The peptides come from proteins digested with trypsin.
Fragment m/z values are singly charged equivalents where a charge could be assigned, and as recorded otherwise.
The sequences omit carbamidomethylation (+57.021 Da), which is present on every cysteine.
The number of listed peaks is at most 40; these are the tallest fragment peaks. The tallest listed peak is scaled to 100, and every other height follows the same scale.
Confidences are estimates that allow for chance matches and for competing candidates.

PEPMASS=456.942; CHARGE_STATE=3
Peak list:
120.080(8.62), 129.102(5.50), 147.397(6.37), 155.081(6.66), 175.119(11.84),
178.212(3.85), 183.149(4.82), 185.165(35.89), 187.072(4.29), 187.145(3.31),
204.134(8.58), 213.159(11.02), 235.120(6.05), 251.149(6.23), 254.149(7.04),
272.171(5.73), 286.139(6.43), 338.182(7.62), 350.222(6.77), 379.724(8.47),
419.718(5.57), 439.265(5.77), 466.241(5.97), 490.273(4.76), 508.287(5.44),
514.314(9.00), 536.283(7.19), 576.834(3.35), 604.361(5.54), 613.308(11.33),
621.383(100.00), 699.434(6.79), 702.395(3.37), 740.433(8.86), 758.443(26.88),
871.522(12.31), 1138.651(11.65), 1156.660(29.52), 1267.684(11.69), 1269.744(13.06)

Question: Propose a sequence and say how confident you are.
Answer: VLEGVLHPHLVR (confidence 99%)

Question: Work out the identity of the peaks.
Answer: 175.119 [y1]; 621.383 [y5]; 758.443 [y6]; 379.724 [y6^2+]; 871.522 [y7]; 514.314 [y9^2+]; 1156.660 [y10]; 1269.744 [y11]; 213.159 [b2]; 604.361 [y5-17]; 1138.651 [y10-18]; 185.165 [a2]; 187.072 [internal-EG]; 235.120 [internal-HP]; 251.149 [internal-LH]; 286.139 [internal-EGV]; 350.222 [internal-VLH]